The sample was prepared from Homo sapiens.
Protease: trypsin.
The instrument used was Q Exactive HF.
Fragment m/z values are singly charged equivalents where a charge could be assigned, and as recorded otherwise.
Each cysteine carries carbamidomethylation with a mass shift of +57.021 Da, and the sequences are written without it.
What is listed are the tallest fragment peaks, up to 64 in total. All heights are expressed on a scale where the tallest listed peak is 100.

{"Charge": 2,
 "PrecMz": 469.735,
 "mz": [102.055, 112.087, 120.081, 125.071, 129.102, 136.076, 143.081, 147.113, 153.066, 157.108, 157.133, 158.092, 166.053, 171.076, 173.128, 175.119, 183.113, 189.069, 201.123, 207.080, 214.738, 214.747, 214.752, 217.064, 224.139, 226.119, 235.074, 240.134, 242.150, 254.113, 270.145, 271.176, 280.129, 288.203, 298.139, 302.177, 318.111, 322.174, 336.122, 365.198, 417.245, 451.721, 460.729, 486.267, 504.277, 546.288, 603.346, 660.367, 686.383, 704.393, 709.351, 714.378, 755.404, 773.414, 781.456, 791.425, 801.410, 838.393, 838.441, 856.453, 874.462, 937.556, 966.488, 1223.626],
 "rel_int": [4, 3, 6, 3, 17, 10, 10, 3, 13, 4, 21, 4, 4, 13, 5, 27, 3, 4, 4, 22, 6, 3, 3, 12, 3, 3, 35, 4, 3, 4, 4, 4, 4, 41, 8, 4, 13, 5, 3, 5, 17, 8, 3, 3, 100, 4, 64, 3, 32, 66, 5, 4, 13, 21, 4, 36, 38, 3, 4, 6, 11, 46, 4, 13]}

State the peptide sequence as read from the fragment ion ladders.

Precursor m/z 469.735 at 2+ works out to 937.455 Da neutral mass.

In the y series, reading runs from the C-terminus and begins at water plus a proton (19.018):
y1 175.119: +156.101 = R
y2 288.203: +113.084 = L/I
y3 417.245: +129.042 = E
y4 504.277: +87.032 = S
y5 603.346: +99.069 = V
y6 704.393: +101.047 = T
y7 791.425: +87.032 = S
Taking the last y ion from MH+ leaves 147.04 = M(+15.99)

b series, read from the N-terminus, beginning at a proton (1.007):
b2 235.074: +234.067 = a gap, perhaps M(+15.99) + S
b3 336.122: +101.048 = T

The match is the peptide M(+15.99)STVSELR. Its calculated mass is 937.454 Da. The mass differences alone cannot distinguish L from I.

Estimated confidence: firm, 99%
Marked peaks: 102.055 (immonium E), 112.087 (immonium R-NH3), 157.108 (y1-H2O), 158.092 (y1-NH3), 171.076 (b2-CH4SO), 173.128 (internal TV-CO), 175.119 (y1), 183.113 (internal TV-H2O), 201.123 (internal TV), 207.080 (a2), 217.064 (b2-H2O), 235.074 (b2), 271.176 (y2-NH3), 288.203 (y2), 302.177 (y5^2+), 318.111 (b3-H2O), 336.122 (b3), 417.245 (y3), 460.729 (parent-H2O^2+), 486.267 (y4-H2O), 504.277 (y4), 603.346 (y5), 686.383 (y6-H2O), 704.393 (y6), 773.414 (y7-H2O), 791.425 (y7)